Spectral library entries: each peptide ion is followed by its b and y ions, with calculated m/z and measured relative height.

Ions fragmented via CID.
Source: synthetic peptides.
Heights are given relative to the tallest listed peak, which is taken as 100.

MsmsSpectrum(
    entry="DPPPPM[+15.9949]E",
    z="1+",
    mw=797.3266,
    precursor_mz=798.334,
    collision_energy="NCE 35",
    ms2=[(683.307,5,"y6"),(586.254,100,"y5"),(489.201,6,"y4"),(392.149,7,"y3")]
)

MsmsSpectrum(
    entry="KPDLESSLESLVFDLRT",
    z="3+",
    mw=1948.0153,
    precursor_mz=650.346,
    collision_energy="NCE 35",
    ms2=[(1199.615,3,"b11"),(915.486,100,"b16^2+"),(837.435,19,"b15^2+"),(780.893,14,"b14^2+"),(750.414,27,"y6"),(723.380,14,"b13^2+"),(600.311,46,"b11^2+"),(583.309,5,"b5"),(543.769,5,"b10^2+"),(504.278,11,"y4"),(389.251,24,"y3"),(276.167,3,"y2")]
)

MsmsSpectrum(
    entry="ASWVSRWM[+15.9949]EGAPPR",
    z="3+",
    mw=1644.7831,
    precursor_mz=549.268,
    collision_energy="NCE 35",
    ms2=[(1020.472,1,"b8"),(959.440,1,"y8"),(873.437,7,"b7"),(787.880,2,"y13^2+"),(773.361,8,"y7"),(744.364,52,"y12^2+"),(736.343,5,"b13^2+"),(687.357,14,"b6"),(651.325,100,"y11^2+"),(639.290,29,"b11^2+"),(626.326,24,"y6"),(603.772,13,"b10^2+"),(601.790,92,"y10^2+"),(575.261,18,"b9^2+"),(558.274,19,"y9^2+"),(531.256,36,"b5"),(510.740,18,"b8^2+"),(497.283,43,"y5"),(480.224,24,"y8^2+"),(444.224,23,"b4"),(440.262,7,"y4"),(437.222,4,"b7^2+"),(387.184,18,"y7^2+"),(369.224,30,"y3"),(345.156,20,"b3"),(344.182,2,"b6^2+"),(272.172,2,"y2"),(185.116,4,"y3^2+"),(175.119,2,"y1"),(159.076,6,"b2")]
)

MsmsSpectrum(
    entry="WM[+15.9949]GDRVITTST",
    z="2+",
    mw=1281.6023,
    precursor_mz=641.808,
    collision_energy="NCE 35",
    ms2=[(1163.551,3,"b10"),(1096.530,2,"y10"),(1076.519,27,"b9"),(975.472,28,"b8"),(949.495,38,"y9"),(892.473,2,"y8"),(874.424,100,"b7"),(777.446,5,"y7"),(761.340,17,"b6"),(662.271,4,"b5"),(621.345,2,"y6"),(582.279,33,"b10^2+"),(538.763,21,"b9^2+"),(522.277,11,"y5"),(506.170,5,"b4"),(488.239,9,"b8^2+"),(475.251,1,"y9^2+"),(437.716,3,"b7^2+"),(409.193,25,"y4"),(391.143,10,"b3"),(381.174,1,"b6^2+"),(334.122,13,"b2"),(308.145,8,"y3"),(207.098,10,"y2")]
)

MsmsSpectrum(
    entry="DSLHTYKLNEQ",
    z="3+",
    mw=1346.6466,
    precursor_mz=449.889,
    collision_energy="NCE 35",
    ms2=[(717.320,3,"b6"),(631.341,3,"y5"),(616.817,3,"y10^2+"),(601.296,100,"b10^2+"),(573.301,48,"y9^2+"),(554.257,3,"b5"),(536.775,12,"b9^2+"),(516.759,3,"y8^2+"),(503.246,3,"y4"),(479.753,3,"b8^2+"),(423.211,8,"b7^2+"),(397.706,3,"y6^2+"),(390.162,2,"y3"),(359.164,3,"b6^2+"),(276.119,2,"y2"),(203.066,12,"b2"),(147.076,15,"y1")]
)

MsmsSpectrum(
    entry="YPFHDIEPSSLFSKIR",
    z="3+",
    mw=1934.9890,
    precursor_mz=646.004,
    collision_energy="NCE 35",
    ms2=[(1433.674,1,"b12"),(1391.753,2,"y12"),(1286.605,8,"b11"),(1276.726,4,"y11"),(1173.521,9,"b10"),(1163.642,6,"y10"),(1086.489,6,"b9"),(1034.599,25,"y9"),(999.457,3,"b8"),(937.547,12,"y8"),(902.404,61,"b7"),(886.970,12,"y15^2+"),(881.446,11,"b15^2+"),(850.515,25,"y7"),(838.444,68,"y14^2+"),(824.904,5,"b14^2+"),(773.362,15,"b6"),(764.910,94,"y13^2+"),(763.482,23,"y6"),(760.856,8,"b13^2+"),(717.340,8,"b12^2+"),(696.380,42,"y12^2+"),(660.278,10,"b5"),(650.398,43,"y5"),(638.867,13,"y11^2+"),(587.264,17,"b10^2+"),(582.325,16,"y10^2+"),(545.251,15,"b4"),(543.748,8,"b9^2+"),(517.803,100,"y9^2+"),(503.330,58,"y4"),(500.232,17,"b8^2+"),(469.277,5,"y8^2+"),(451.706,6,"b7^2+"),(425.761,12,"y7^2+"),(416.298,15,"y3"),(408.192,7,"b3"),(387.184,4,"b6^2+"),(382.245,8,"y6^2+"),(330.642,3,"b5^2+"),(325.703,11,"y5^2+"),(288.203,6,"y2"),(261.123,8,"b2"),(252.169,2,"y4^2+"),(208.653,2,"y3^2+")]
)

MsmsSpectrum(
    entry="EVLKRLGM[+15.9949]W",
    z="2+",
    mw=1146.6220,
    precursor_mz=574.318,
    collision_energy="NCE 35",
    ms2=[(943.539,12,"b8"),(919.518,35,"y7"),(806.434,41,"y6"),(796.504,12,"b7"),(739.482,12,"b6"),(678.339,59,"y5"),(626.398,18,"b5"),(522.238,12,"y4"),(509.797,35,"y8^2+"),(472.273,59,"b8^2+"),(460.263,100,"y7^2+"),(409.154,12,"y3"),(403.721,12,"y6^2+"),(352.133,12,"y2"),(229.118,18,"b2"),(205.097,12,"y1")]
)

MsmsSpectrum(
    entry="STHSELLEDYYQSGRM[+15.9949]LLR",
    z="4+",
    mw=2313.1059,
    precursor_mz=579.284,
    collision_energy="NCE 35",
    ms2=[(1175.521,1,"b10"),(1013.962,2,"b17^2+"),(1012.458,4,"b9"),(897.431,7,"b8"),(830.412,5,"y13^2+"),(777.341,4,"b13^2+"),(773.870,80,"y12^2+"),(768.389,22,"b7"),(733.825,2,"b12^2+"),(709.348,100,"y11^2+"),(669.796,7,"b11^2+"),(655.305,20,"b6"),(651.835,21,"y10^2+"),(638.616,2,"b16^3+"),(589.604,2,"b15^3+"),(588.264,5,"b10^2+"),(570.303,80,"y9^2+"),(553.943,24,"y13^3+"),(548.323,7,"y4"),(542.221,4,"b5"),(516.249,14,"y12^3+"),(506.733,25,"b9^2+"),(488.771,31,"y8^2+"),(473.235,13,"y11^3+"),(449.219,21,"b8^2+"),(434.892,22,"y10^3+"),(424.742,11,"y7^2+"),(384.698,16,"b7^2+"),(381.226,10,"y6^2+"),(380.538,3,"y9^3+"),(352.715,3,"y5^2+"),(328.156,2,"b6^2+")]
)

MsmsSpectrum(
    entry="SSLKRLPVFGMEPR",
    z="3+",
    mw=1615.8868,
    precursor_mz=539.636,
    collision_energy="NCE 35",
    ms2=[(932.466,3,"y8"),(881.557,6,"b8"),(835.413,5,"y7"),(765.435,8,"y13^2+"),(736.345,51,"y6"),(721.895,19,"b13^2+"),(685.436,11,"b6"),(673.368,90,"b12^2+"),(665.377,38,"y11^2+"),(608.847,13,"b11^2+"),(601.329,17,"y10^2+"),(589.276,38,"y5"),(572.352,6,"b5"),(543.327,2,"b10^2+"),(532.255,5,"y4"),(523.279,14,"y9^2+"),(514.816,8,"b9^2+"),(466.737,8,"y8^2+"),(441.282,16,"b8^2+"),(418.210,6,"y7^2+"),(416.250,3,"b4"),(401.214,5,"y3"),(391.748,14,"b7^2+"),(368.676,10,"y6^2+"),(343.221,3,"b6^2+"),(272.172,100,"y2"),(201.111,10,"y3^2+"),(175.071,16,"b2")]
)

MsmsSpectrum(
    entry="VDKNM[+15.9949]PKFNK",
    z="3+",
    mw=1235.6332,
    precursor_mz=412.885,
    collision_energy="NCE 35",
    ms2=[(894.450,2,"y7"),(633.372,4,"y5"),(569.290,100,"y9^2+"),(545.771,10,"b9^2+"),(511.776,56,"y8^2+"),(488.750,2,"b8^2+"),(447.729,15,"y7^2+"),(390.707,4,"y6^2+"),(215.103,13,"b2"),(147.113,4,"y1")]
)

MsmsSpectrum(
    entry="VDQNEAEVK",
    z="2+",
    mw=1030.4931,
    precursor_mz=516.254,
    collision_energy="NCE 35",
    ms2=[(932.432,48,"y8"),(885.395,25,"b8"),(817.405,93,"y7"),(786.326,26,"b7"),(689.346,84,"y6"),(657.284,10,"b6"),(586.247,17,"b5"),(575.304,31,"y5"),(466.720,36,"y8^2+"),(457.204,11,"b4"),(446.261,46,"y4"),(409.206,100,"y7^2+"),(375.224,24,"y3"),(343.161,17,"b3"),(246.181,45,"y2"),(215.103,31,"b2"),(147.113,5,"y1")]
)